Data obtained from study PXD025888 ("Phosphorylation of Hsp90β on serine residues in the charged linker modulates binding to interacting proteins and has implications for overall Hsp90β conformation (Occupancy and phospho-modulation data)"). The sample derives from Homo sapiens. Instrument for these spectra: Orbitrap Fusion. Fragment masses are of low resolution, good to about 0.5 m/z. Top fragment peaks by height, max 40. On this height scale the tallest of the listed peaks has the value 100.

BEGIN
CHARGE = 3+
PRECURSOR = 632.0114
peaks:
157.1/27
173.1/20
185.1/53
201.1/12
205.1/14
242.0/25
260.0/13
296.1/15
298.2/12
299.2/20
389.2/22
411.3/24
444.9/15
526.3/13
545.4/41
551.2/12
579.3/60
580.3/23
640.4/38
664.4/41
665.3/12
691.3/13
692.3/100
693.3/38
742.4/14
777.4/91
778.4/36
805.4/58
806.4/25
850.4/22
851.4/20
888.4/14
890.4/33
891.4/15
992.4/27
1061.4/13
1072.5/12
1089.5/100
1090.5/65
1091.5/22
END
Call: R[+10.0083]EPWLLPSQHNDIIR[+10.0083]
Posterior probability: 99%
Molecular formula: C72[13C]12H132N18[15N]8O23
Monoisotopic mass: 1893.0124 Da
Precursor error: -0.0 ppm
Share of listed intensity explained: 76%
Cleavages seen: 11 of 14
From protein: Neutral alpha-glucosidase AB (GANAB, Q14697)
Protein positions: 684-698
Taxon: Homo sapiens
Order not shown by the fragments: R1-E2, P3-W4, S8-Q9
Marked peaks: y9 1089.5; b5 692.3; y6 777.4; y9 isotope 1090.5; b4 579.3; b6 805.4; y1 185.1; y9++ 545.4; a5 664.4; b5 isotope 693.3; y5 640.4; y6 isotope 778.4; y8 992.4; b6 isotope 806.4; y3 411.3; b4 isotope 580.3; y6++ 389.2; b2 296.1; y7-NH3 888.4; b12++ or y12-H2O++ 742.4; y4 526.3; y2 298.2; y9-NH3 1072.5; a4 551.2